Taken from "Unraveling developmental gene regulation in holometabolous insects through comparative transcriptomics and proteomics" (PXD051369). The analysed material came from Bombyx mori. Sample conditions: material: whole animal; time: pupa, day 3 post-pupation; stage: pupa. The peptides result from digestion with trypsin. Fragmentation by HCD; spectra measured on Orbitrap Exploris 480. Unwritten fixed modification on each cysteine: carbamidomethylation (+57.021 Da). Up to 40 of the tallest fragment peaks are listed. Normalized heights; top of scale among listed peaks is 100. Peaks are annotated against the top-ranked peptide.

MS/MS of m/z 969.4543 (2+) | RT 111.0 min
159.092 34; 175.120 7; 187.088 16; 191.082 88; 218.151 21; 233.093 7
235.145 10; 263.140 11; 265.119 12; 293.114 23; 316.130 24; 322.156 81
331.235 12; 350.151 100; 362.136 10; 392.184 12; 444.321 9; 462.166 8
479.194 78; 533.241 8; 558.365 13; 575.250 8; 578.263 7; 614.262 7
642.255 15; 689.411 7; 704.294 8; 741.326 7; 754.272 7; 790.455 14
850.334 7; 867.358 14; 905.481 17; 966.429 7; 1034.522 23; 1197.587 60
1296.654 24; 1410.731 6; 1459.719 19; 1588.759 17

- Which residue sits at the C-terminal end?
  K (lysine).

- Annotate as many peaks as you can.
  y2 (218.151); y3 (331.235); y4 (444.321); y5 (558.365); y6 (689.411); y7 (790.455); y8 (905.481); y9 (1034.522); y10 (1197.587); y11 (1296.654); y12 (1459.719); y13 (1588.759); b2 (350.151); b3 (479.194); b4 (642.255); b5 (741.326); a2 (322.156); a4 (614.262); internal YV-28 (235.145); internal YV (263.140); internal EY-28 (265.119); internal EY (293.114); internal WE (316.130); internal EYV (392.184); internal DTMN (462.166); internal WEYV (578.263); imm W (159.092)

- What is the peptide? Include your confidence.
    YWEYVYEDTMNLIAK 0.99

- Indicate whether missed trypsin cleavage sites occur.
  Count: 0.

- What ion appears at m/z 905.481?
  It is y8 at m/z 905.481: the last 8 residues (DTMNLIAK), charge 1+.

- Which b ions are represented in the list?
  b2, b3, b4 and b5.